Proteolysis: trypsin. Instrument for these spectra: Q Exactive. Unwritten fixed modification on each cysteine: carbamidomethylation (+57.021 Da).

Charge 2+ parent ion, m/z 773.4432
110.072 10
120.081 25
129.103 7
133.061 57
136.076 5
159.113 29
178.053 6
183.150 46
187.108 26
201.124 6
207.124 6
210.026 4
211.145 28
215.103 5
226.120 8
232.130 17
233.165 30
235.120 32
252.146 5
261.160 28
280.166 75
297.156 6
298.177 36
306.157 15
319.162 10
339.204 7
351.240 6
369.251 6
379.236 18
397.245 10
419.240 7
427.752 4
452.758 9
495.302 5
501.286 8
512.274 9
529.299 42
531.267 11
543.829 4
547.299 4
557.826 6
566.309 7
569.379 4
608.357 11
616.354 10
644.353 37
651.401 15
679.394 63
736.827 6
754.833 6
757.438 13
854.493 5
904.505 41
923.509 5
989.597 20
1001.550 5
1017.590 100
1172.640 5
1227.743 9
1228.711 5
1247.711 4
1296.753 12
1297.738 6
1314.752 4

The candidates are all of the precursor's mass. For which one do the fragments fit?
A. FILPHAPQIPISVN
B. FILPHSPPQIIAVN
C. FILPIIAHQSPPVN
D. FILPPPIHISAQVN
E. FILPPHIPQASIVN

Choice A, FILPHAPQIPISVN. Matched ions (b and y): 13 for A, 6 for B, 5 for C, 5 for D and 6 for E.

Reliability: 0.99
Fragment ions:
133.06	y1
232.13	y2
319.16	y3
529.30	y5
1172.64	y11
261.16	b2
608.36	b5
679.39	b6
904.51	b8
452.76	b8^2
1017.59	b9
557.83	b10^2
1314.75	b12
215.10	y2-NH3
512.27	y5-NH3
1296.75	b12-H2O
1297.74	b12-NH3
233.17	a2
651.40	a6
989.60	a9
159.11	int. SV-CO
183.15	int. LP-CO
187.11	int. SV
201.12	int. IS
207.12	int. PH-CO
211.15	int. LP
226.12	int. PQ
235.12	int. PH
280.17	int. PIS-H2O
297.16	int. APQ
298.18	int. PIS
306.16	int. PHA
339.20	int. PQI
397.25	int. PISV
419.24	int. LPHA
531.27	int. PHAPQ
644.35	int. PHAPQI
110.07	immonium H
120.08	immonium F